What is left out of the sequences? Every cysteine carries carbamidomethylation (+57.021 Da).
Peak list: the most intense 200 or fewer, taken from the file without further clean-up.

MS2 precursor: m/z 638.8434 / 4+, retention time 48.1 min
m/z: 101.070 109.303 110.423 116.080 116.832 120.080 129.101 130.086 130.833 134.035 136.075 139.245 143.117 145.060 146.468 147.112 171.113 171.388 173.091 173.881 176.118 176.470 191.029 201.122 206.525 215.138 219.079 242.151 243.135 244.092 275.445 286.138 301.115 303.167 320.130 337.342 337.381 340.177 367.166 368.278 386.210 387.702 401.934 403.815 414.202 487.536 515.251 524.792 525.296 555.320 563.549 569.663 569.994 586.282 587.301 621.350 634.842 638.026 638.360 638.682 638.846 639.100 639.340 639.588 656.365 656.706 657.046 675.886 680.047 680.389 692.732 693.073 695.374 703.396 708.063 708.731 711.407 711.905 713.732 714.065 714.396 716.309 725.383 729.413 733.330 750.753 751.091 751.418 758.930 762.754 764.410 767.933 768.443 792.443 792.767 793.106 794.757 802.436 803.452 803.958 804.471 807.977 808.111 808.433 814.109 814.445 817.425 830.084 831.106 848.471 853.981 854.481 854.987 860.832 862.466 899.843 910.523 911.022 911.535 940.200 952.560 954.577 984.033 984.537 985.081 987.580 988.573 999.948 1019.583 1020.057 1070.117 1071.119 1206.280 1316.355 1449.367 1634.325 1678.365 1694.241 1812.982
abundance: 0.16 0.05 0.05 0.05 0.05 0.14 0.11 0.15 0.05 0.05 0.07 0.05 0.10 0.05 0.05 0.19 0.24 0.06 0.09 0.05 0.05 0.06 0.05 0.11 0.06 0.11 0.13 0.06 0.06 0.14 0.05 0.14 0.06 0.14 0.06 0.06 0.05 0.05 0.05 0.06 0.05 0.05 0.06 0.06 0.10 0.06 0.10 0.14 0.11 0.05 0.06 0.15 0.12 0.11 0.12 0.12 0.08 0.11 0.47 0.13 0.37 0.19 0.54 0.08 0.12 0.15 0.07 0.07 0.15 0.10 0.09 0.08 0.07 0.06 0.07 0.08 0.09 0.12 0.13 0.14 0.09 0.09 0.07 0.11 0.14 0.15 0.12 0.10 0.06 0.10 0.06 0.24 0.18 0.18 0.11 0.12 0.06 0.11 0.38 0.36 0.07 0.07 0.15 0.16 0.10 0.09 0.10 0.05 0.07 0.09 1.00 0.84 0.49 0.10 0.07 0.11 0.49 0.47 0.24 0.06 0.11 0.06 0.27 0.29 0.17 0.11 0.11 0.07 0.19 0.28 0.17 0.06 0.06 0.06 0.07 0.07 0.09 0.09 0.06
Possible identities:
* LGDQTAM(ox)ITAILQSRLARTSFDK, probability 0.99
Precursor mass error: +0.7 ppm
Share of listed intensity explained: 52%
Species: Homo sapiens
Precursor neutral mass: 2551.344 Da
Order not shown by the fragments: L1-G2, L12-R15, L16-F21
Identified fragments: 853.981 (y15²⁺); 854.481 (y15²⁺ 13C); 910.523 (y16²⁺); 854.987 (y15²⁺ 13C2); 911.022 (y16²⁺ 13C); 803.452 (y14²⁺); 638.846 (p⁴⁺); 803.958 (y14²⁺ 13C); 984.537 (y17²⁺ 13C); 1020.057 (b19-H2O²⁺); 984.033 (y17²⁺); 171.113 (b2); 767.933 (y13²⁺); 639.100 (p⁴⁺ 13C); 147.112 (y1); 101.070 (imm Q); 808.433 (b15²⁺); 130.086 (y1-NH3); 569.663 (y15³⁺); 680.047 (y18³⁺); 656.706 (y17³⁺ 13C); 733.330 (b7); 286.138 (b3); 120.080 (imm F); 714.065 (y19³⁺ 13C); 244.092 (internal DQ); 219.079 (internal AM(ox)); 713.732 (y19³⁺); 711.905 (y12²⁺ 13C); 656.365 (y17³⁺); 569.994 (y15³⁺ 13C); 129.101 (y1-H2O); 215.138 (internal IT); 586.282 (b6); 143.117 (a2); 414.202 (b4); 515.251 (b5); 173.091 (internal TA); 714.396 (y19³⁺ 13C2); 711.407 (y12²⁺); 657.046 (y17³⁺ 13C2); 301.115 (internal GDQ); 764.410 (b21³⁺); 794.757 (y21³⁺); 320.130 (internal TAM(ox)); 758.930 (y13-H2O²⁺); 242.151 (internal LQ)

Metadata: The sample comes from Homo sapiens. Digestion of the proteins employed trypsin. Spectra were acquired by HCD fragmentation.